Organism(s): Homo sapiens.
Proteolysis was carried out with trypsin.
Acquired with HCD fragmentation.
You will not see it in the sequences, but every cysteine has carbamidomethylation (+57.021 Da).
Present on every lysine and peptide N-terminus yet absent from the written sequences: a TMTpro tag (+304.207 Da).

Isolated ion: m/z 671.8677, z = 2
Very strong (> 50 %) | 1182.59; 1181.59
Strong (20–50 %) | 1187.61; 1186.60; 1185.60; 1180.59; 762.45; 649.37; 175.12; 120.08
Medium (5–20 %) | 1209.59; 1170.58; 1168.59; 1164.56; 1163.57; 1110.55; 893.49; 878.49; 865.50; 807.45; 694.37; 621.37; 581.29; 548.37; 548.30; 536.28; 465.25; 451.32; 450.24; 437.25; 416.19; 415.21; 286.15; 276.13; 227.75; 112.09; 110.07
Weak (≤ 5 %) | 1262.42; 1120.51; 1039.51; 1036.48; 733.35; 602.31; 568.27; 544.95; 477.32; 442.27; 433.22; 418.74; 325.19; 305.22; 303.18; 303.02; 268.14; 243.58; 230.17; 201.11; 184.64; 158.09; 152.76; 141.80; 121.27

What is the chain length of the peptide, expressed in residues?
Number of residues: 8.

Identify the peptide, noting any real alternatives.
  CAILMFQR - 99%

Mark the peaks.
immonium R-17 = 112.09, immonium F = 120.08, y1-17 = 158.09, y1 = 175.12, y2-17 = 286.15, y2 = 303.18, intact tag = 305.22, y3-17 = 433.22, a1 = 437.25, y3 = 450.24, b1 = 465.25, b2 = 536.28, y4 = 581.29, a3 = 621.37, b3 = 649.37, y5 = 694.37, b4 = 762.45, y6 = 807.45, a5 = 865.50, y7 = 878.49, b5 = 893.49

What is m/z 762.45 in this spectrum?
m/z: 762.45 | Ion: b4 | Description: the first 4 residues (CAIL), charge 1+

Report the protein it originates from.
Dimethyladenosine transferase (DIMT1, Q9UNQ2), residues 150 to 157.

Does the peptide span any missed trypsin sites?
No.

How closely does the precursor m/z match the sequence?
Calculated m/z 671.8684 implies an error of -1.0 ppm.